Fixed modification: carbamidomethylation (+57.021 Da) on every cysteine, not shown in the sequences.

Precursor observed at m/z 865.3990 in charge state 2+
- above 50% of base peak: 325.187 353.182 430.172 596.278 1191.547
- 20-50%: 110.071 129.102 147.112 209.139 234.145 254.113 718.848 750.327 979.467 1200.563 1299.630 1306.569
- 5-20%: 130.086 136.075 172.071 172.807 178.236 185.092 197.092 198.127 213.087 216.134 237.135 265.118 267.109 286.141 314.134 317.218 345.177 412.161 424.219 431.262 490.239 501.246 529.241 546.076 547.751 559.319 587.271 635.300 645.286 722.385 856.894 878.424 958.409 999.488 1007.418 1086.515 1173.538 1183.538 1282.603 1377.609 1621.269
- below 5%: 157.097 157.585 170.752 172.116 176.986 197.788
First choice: VN(-nh3)GVADPDTKDNSAESK (0.75)
Precursor neutral mass: 1728.783 Da
Fragment annotation: 1191.547: y11 | 596.278: y11^2+ | 353.182: b4 | 325.187: a4 | 234.145: y2 | 979.467: y9 | 1306.569: y12 | 750.327: y7 | 129.102: y1-18 | 147.112: y1 | 254.113: b3 | 1377.609: y13 | 424.219: b5 | 635.300: y6 | 878.424: y8 | 1173.538: y11-18 | 130.086: y1-17 | 587.271: y11-18^2+ | 490.239: y9^2+ | 314.134: int PDT | 213.087: int DP | 216.134: y2-18 | 286.141: int VAD | 345.177: y3-18 | 547.751: y10^2+ | 197.092: b2 | 185.092: int DP-28 | 157.097: int GV

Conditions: Sample from Prevotella intermedia ATCC 25611 = DSM 20706. Sample details: strain: ATCC 25611. The peptides come from proteins digested with trypsin. Acquisition instrument: Orbitrap Fusion Lumos.